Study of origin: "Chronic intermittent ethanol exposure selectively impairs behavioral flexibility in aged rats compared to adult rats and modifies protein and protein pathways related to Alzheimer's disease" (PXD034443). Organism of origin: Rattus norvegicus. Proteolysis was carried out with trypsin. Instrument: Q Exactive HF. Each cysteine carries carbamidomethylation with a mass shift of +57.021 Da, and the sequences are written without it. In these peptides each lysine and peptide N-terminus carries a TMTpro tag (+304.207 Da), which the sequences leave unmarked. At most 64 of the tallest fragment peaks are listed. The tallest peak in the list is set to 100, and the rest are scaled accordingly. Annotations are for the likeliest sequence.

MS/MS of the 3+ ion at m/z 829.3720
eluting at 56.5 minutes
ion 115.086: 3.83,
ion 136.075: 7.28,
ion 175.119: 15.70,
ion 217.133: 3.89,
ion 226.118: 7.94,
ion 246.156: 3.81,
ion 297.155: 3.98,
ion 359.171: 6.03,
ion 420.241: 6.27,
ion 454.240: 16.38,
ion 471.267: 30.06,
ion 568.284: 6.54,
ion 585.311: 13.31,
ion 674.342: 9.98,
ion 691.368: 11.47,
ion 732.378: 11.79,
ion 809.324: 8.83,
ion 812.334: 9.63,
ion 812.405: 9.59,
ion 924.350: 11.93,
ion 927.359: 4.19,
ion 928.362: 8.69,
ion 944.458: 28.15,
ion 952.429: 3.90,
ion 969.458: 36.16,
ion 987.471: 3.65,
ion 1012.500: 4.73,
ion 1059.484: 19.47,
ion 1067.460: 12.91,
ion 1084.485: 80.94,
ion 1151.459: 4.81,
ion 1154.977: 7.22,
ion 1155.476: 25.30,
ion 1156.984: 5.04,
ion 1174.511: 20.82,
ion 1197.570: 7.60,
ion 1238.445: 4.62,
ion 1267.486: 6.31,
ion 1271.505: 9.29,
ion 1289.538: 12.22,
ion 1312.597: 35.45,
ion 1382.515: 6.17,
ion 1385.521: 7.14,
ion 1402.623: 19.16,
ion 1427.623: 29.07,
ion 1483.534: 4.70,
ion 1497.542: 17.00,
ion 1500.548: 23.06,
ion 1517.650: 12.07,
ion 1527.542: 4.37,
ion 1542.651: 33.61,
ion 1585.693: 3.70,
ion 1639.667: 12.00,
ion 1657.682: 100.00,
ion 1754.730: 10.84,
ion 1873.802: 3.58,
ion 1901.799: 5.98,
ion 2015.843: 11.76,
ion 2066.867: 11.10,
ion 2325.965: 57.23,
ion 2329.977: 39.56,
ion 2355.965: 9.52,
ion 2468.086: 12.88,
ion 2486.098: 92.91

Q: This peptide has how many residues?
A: It contains 18 residues.

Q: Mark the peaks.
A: 136.075: immonium Y; 175.119: y1; 226.118: int(PQ); 246.156: y2; 297.155: int(PQA); 359.171: int(PFN); 420.241: b1; 454.240: y4-NH3; 471.267: y4; 568.284: y5-NH3; 585.311: y5; 674.342: b3-NH3; 691.368: b3; 732.378: y6; 812.405: y7-NH3; 944.458: y8; 952.429: b5-NH3; 969.458: b5; 1059.484: y9; 1067.460: b6-NH3; 1084.485: b6; 1174.511: y10; 1197.570: b7; 1289.538: y11; 1312.597: b8; 1402.623: y12; 1427.623: b9; 1517.650: y13; 1542.651: b10; 1639.667: b11-H2O; 1657.682: b11; 1754.730: b12; 1873.802: a13; 1901.799: b13; 2015.843: b14; 2066.867: y17; 2486.098: parent

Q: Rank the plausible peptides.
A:
1. DRDYDDIDDDDPFNPQAR: secure

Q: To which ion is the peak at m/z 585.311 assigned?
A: m/z 585.311 is labelled y5, which refers to the last 5 residues (NPQAR), charge 1+.

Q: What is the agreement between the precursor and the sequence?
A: m/z calculated: 829.3724. Resulting error: -0.5 ppm.

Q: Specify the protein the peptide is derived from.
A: Protein tweety homolog (Ttyh2, D4A4P8), residues 503 to 520; number of other genes with the same peptide: 1.

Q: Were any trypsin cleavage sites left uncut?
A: Uncut after R2; total 1.